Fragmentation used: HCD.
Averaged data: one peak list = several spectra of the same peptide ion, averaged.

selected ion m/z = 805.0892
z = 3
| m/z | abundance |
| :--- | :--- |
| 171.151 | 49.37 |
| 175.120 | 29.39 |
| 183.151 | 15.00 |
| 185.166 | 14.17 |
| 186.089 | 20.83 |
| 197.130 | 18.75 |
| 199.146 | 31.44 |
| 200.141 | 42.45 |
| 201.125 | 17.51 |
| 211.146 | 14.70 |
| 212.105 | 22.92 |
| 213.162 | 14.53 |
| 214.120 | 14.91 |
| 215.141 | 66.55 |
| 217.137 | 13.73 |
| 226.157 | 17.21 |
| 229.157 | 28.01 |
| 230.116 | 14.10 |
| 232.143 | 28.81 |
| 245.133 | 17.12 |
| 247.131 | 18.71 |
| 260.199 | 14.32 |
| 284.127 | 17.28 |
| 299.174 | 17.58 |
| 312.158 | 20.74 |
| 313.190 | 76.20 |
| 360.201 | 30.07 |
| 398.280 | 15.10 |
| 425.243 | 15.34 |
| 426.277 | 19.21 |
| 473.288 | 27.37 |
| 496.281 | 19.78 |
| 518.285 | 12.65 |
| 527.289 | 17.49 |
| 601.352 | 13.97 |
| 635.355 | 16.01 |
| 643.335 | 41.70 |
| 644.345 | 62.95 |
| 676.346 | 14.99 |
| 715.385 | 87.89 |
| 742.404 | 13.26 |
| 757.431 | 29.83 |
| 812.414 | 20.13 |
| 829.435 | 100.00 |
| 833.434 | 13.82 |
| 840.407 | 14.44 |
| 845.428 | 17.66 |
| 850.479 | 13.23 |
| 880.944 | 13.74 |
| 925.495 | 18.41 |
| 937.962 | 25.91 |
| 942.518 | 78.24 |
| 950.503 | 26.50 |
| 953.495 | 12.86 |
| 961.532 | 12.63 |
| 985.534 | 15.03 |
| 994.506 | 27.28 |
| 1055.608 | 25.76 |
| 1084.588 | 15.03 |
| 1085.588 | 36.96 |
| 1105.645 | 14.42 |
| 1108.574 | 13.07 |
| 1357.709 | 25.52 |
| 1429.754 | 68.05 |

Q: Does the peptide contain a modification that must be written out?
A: No reportable modification.

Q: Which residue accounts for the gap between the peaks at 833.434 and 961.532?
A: The match is lysine (K): gap 128.098, residue mass 128.095.

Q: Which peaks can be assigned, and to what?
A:
* 260.199 = y2 +LK
* 518.285 = y4 +EE
* 833.434 = y7 +LSD
* 961.532 = y8 +K
* 1429.754 = y12
* 715.385 = y12^2
* 845.428 = y14^2 +ME
* 880.944 = y15^2 +A
* 937.962 = y16^2 +N
* 994.506 = y17^2 +I
* 199.146 = b2 +VV
* 313.190 = b3 +N
* 426.277 = b4 +I
* 171.151 = a2
* 398.280 = a4
* 299.174 = internal INA

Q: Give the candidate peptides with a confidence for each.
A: VVNIINAMEPEIEKLSDEELK
Estimated confidence: very high